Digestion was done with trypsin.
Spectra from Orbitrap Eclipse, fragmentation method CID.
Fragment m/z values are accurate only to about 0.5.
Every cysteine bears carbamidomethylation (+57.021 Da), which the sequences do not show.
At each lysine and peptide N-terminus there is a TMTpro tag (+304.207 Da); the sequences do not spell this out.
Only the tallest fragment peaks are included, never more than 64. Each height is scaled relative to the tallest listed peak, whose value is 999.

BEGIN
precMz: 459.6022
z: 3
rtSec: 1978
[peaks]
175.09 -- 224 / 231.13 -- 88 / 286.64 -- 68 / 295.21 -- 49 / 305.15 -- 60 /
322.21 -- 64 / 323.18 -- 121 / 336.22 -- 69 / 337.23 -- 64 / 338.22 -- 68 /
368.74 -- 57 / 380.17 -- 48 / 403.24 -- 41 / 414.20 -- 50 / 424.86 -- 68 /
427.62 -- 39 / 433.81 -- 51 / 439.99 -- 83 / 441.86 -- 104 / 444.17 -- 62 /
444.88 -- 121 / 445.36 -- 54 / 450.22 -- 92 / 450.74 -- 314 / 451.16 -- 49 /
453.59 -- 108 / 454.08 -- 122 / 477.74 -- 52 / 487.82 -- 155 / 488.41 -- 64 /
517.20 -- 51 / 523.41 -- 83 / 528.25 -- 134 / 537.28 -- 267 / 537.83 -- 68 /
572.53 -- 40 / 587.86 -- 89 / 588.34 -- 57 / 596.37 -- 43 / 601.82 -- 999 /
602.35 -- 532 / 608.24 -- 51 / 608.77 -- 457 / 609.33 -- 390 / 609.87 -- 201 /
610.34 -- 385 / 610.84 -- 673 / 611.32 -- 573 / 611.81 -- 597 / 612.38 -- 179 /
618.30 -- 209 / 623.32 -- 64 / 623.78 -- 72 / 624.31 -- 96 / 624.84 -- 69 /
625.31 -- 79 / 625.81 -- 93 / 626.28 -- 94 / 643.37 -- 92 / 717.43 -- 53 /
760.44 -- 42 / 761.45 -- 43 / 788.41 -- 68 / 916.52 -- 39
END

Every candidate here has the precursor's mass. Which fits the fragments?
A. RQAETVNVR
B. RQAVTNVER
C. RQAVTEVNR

Option B: RQAVTNVER.

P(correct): 99%
Peak labels:
  175.09 y(1)
  231.13 b(1)²⁺
  403.24 y(3)
  453.59 p-H2O³⁺
  487.82 b(6)²⁺
  517.20 y(4)
  528.25 b(7)-H2O²⁺
  537.28 b(7)²⁺
  601.82 b(8)²⁺
  618.30 y(5)
  643.37 b(3)-NH3
  717.43 y(6)
  788.41 y(7)
  916.52 y(8)